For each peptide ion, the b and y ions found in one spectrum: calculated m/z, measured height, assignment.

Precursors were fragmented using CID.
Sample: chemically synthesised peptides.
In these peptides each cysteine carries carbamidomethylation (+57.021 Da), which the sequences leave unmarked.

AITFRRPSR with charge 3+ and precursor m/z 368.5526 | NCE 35
131.579 1 y2 2+
175.119 22 y1
180.106 2 y3 2+
185.128 27 b2
258.156 19 y4 2+
262.151 3 y2
286.176 6 b3
295.176 4 b5 2+
336.207 9 y5 2+
359.204 100 y3
373.227 9 b6 2+
409.741 16 y6 2+
421.753 16 b7 2+
460.265 69 y7 2+
465.269 28 b8 2+
515.305 4 y4
516.807 9 y8 2+
589.346 5 b5
671.406 1 y5
745.447 2 b6
842.500 1 b7

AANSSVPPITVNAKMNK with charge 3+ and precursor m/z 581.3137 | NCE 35
257.124 3 b3
261.156 1 y2
296.168 1 y5 2+
344.156 6 b4
353.189 1 y6 2+
392.196 1 y3
402.723 2 y7 2+
431.188 8 b5
453.247 15 y8 2+
509.789 8 y9 2+
520.291 3 y4
530.257 25 b6
558.316 3 y10 2+
591.328 1 y5
606.842 100 y11 2+
656.376 59 y12 2+
699.892 47 y13 2+
705.371 2 y6
724.362 1 b8
741.393 4 b15 2+
743.408 29 y14 2+
798.414 3 b16 2+
800.430 24 y15 2+
804.440 1 y7
837.446 1 b9
905.487 1 y8
938.494 1 b10
1018.571 1 y9
1212.677 1 y11
1222.643 1 b13
1485.809 1 y14

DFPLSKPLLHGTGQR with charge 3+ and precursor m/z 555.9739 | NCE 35
175.119 2 y1
231.127 1 y4 2+
263.103 5 b2
303.178 1 y2
328.167 7 y6 2+
360.155 4 b3
360.199 4 y3
384.709 1 y7 2+
393.213 1 b7 2+
441.251 1 y8 2+
449.755 1 b8 2+
461.247 2 y4
473.239 2 b4
489.778 8 y9 2+
506.297 1 b9 2+
597.341 24 y11 2+
603.338 1 b11 2+
653.861 18 b12 2+
653.883 18 y12 2+
655.327 5 y6
682.372 1 b13 2+
688.366 1 b6
702.410 100 y13 2+
746.401 1 b14 2+
768.411 1 y7
775.944 1 y14 2+
785.419 1 b7
881.495 1 y8
898.503 1 b8
978.548 2 y9
1011.587 2 b9
1106.643 1 y10
1148.646 1 b10
1193.675 1 y11

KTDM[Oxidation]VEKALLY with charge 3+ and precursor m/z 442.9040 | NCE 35
173.092 1 b3 2+
182.081 39 y1
230.150 1 b2
295.165 4 y2
296.144 1 b5 2+
304.194 1 y5 2+
345.177 1 b3
360.665 4 b6 2+
368.716 1 y6 2+
418.250 2 y7 2+
460.231 1 b8 2+
479.286 1 y4
491.768 1 y8 2+
492.212 2 b4
516.773 11 b9 2+
573.315 100 b10 2+
591.281 4 b5
599.805 1 y10 2+
607.381 10 y5
720.323 5 b6
736.424 2 y6
835.492 1 y7

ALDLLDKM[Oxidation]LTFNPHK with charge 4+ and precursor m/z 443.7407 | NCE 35
147.113 1 y1
185.128 4 b2
191.116 1 y3 2+
248.137 1 y4 2+
248.466 1 y6 3+
284.172 1 y2
286.161 1 y7 3+
300.155 1 b3
321.672 1 y5 2+
335.173 1 y8 3+
372.195 1 y6 2+
377.871 1 y9 3+
381.224 1 y3
385.226 1 b7 2+
413.239 1 b4
416.213 3 y10 3+
428.737 1 y7 2+
453.908 2 y11 3+
458.744 1 b8 2+
491.603 4 y12 3+
495.267 1 y4
502.255 1 y8 2+
515.286 1 b9 2+
526.324 1 b5
529.945 100 y13 3+
542.617 1 b14 3+
565.810 1 b10 2+
566.303 1 y9 2+
567.640 16 y14 3+
639.344 1 b11 2+
641.350 1 b6
642.336 1 y5
680.358 4 y11 2+
736.900 1 y12 2+
743.383 1 y6
769.445 1 b7
794.414 1 y13 2+
856.468 1 y7
916.481 1 b8
1003.503 1 y8
1029.565 1 b9
1130.613 1 b10

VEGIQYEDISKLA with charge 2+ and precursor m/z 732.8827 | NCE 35
229.118 6 b2
286.140 8 b3
331.234 11 y3
399.224 10 b4
418.266 17 y4
527.282 16 b5
531.350 8 y5
533.774 1 y9 2+
590.316 2 y10 2+
618.827 1 y11 2+
631.817 50 b11 2+
646.377 14 y6
683.348 5 y12 2+
688.359 100 b12 2+
690.346 14 b6
775.420 11 y7
819.388 20 b7
934.415 10 b8
938.483 26 y8
1047.499 42 b9
1066.542 28 y9
1134.531 30 b10
1179.626 2 y10
1236.647 23 y11
1262.626 54 b11
1375.710 1 b12